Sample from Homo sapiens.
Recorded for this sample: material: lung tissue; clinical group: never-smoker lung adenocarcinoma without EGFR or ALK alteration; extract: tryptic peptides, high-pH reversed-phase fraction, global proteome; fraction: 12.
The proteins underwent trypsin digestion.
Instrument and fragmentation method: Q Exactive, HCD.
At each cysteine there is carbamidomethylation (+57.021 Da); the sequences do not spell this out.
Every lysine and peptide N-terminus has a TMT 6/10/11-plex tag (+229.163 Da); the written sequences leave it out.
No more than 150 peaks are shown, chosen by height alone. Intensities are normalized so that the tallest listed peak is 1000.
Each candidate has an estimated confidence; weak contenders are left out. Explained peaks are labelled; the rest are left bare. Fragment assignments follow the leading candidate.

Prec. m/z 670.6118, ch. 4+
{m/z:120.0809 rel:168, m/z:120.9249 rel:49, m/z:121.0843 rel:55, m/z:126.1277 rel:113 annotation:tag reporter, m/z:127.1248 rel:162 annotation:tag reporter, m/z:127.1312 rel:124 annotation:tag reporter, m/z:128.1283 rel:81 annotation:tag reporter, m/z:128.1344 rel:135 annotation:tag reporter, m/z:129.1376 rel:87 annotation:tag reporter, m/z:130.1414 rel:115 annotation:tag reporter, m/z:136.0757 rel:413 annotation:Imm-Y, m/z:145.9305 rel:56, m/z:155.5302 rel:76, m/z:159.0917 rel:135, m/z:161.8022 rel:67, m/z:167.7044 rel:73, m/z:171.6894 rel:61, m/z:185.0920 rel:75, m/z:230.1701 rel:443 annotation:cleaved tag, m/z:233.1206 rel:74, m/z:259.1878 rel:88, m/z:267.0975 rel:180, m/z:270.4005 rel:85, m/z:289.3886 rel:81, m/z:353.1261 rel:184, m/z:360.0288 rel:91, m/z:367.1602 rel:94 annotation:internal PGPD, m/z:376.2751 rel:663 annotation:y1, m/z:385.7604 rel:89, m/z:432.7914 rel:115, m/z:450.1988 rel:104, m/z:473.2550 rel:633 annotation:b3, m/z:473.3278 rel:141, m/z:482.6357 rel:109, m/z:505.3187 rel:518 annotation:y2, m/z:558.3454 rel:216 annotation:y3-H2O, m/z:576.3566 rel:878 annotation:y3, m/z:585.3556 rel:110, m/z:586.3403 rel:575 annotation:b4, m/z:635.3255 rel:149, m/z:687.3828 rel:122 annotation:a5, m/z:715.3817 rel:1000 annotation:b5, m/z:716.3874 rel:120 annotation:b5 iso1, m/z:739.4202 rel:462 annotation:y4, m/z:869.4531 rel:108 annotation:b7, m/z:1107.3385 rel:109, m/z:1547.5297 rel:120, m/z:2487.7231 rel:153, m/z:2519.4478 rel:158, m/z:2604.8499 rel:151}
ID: DAGIEPGPDTYLALLNAYAEK [very likely]
Mods: only the fixed ones
Formula: C116[13C]8H193N25[15N]2O38
Calculated monoisotopic mass: 2678.4209 Da
Precursor mass error: -1.0 ppm
Bonds covered: 8 of 20